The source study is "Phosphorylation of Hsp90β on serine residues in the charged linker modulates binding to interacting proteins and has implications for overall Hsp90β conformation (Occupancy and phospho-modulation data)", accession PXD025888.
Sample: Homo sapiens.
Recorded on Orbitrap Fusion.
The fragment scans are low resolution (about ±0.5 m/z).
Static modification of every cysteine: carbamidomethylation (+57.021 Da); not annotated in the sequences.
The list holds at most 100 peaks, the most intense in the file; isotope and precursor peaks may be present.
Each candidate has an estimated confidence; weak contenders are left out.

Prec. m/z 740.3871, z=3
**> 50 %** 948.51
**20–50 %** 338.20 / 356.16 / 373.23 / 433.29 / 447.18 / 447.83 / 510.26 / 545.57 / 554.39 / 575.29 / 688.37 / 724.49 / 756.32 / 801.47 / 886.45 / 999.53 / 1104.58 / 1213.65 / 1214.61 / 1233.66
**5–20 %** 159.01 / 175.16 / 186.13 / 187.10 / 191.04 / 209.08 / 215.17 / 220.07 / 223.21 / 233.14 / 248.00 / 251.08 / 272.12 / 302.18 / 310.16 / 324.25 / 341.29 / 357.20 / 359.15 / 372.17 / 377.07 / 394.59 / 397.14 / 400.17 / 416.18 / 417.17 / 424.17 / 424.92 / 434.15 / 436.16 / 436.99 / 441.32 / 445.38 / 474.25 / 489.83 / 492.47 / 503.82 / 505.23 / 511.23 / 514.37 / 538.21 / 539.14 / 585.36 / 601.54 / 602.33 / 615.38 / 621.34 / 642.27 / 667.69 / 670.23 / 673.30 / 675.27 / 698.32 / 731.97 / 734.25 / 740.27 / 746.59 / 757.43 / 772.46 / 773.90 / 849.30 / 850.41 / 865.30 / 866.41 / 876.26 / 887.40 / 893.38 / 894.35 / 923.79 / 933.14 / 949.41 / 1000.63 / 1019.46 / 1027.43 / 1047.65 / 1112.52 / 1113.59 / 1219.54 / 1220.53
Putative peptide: FAHIDGDHLTLLNVYHAFK[Label:13C(6)15N(2)], probability 99%
Error: -0.9 ppm
Measured neutral mass: 2218.139 Da
Stretches of unproven order: F1-H3, I4-D7, F18-K19
Assigned peaks:
| m/z | ion |
|---|---|
| 302.18 | y2 |
| 338.20 | b3-H2O |
| 356.16 | b3 |
| 357.20 | b3 isotope |
| 373.23 | y3 |
| 447.18 | b8++ |
| 503.82 | b9++ |
| 510.26 | y4 |
| 511.23 | y4 isotope |
| 554.39 | b10++ |
| 673.30 | y5 |
| 724.49 | b13++ |
| 756.32 | b7 |
| 757.43 | b7 isotope |
| 772.46 | y6 |
| 773.90 | b14++ |
| 886.45 | y7 |
| 887.40 | y7 isotope |
| 893.38 | b8 |
| 894.35 | b8 isotope |
| 999.53 | y8 |
| 1000.63 | y8 isotope |
| 1027.43 | y18-H2O++ |
| 1112.52 | y9 |
| 1113.59 | y9 isotope |
| 1213.65 | y10 |
| 1214.61 | y10 isotope |